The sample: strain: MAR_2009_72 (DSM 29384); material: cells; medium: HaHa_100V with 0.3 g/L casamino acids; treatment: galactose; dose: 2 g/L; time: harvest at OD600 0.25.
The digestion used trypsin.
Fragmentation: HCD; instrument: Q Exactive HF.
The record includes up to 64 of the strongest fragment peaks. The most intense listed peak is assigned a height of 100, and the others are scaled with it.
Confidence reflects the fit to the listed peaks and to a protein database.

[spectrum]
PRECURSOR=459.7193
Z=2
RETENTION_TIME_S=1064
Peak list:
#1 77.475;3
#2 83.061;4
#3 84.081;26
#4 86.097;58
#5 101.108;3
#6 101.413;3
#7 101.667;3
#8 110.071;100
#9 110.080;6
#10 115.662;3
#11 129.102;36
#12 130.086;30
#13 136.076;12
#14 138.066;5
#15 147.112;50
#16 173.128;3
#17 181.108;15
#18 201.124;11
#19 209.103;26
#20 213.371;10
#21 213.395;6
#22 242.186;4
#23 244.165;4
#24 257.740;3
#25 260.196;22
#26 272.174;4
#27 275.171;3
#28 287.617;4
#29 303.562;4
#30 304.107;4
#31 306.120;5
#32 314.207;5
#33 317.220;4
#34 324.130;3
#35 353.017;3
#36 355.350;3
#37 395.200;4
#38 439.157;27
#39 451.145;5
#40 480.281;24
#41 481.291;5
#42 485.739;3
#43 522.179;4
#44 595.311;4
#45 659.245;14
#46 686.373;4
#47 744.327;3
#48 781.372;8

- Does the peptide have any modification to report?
  None to report.

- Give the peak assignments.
  147.112 [y1] | 260.196 [y2] | 317.220 [y3] | 480.281 [y4] | 595.311 [y5] | 781.372 [y7] | 209.103 [b2] | 324.130 [b3] | 439.157 [b4] | 659.245 [b6] | 129.102 [y1-H2O] | 130.086 [y1-NH3] | 242.186 [y2-H2O] | 306.120 [b3-H2O] | 181.108 [a2] | 451.145 [int DDYG] | 84.081 [imm(K-NH3)] | 86.097 [imm(L/I)] | 101.108 [imm(K)] | 110.071 [imm(H)] | 136.076 [imm(Y)]

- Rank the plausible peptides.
    HADDYGIK: 99%

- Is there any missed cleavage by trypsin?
  Zero missed sites.

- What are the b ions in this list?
  b2, b3, b4 and b6.